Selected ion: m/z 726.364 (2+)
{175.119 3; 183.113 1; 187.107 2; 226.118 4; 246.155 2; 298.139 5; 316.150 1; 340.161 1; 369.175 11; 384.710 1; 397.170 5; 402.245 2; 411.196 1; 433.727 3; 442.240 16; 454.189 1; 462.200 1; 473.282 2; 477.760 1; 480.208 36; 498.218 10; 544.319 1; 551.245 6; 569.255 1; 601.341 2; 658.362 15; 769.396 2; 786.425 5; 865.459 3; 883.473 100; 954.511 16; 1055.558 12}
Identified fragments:
- y1 +R, 175.12
- y2 +A, 246.16
- y4 +GV, 402.25
- y5 +A, 473.28
- y6 +A, 544.32
- y7 +G, 601.34
- y8 +G, 658.36
- y9 +Q, 786.43
- y10 +P, 883.47
- y10++, 442.24
- y11 +A, 954.51
- y11++, 477.76
- y12 +T, 1055.56
- b4, 397.17
- b5 +T, 498.22
- b6 +A, 569.26
- y9-NH3, 769.40
- y10-NH3++, 433.73
- b5-H2O, 480.21
- b6-H2O, 551.25
- a4, 369.18
- int(PQ), 226.12
- int(DVT-H2O), 298.14
- int(DVT), 316.15
- int(PQGG), 340.16
- int(PQGGA), 411.20
Candidates:
- [Gln->pyro-Glu]-QADVTAPQGGAAGVAR - 99%
Molecular formula: C60H98N20O22
Calculated monoisotopic mass: 1450.7165 Da
Matched intensity: 96%
Backbone bonds with an ion: 11 of 15
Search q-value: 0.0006
Source protein: VASt domain-containing protein (CHLRE_17g730650v5, A0A2K3CQX9)
Protein positions: 1418-1433

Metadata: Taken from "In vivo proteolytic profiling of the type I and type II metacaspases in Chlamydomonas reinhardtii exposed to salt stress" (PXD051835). The sample is from Chlamydomonas reinhardtii. Enzymatic digestion was performed using trypsin. Instrument: Q Exactive HF.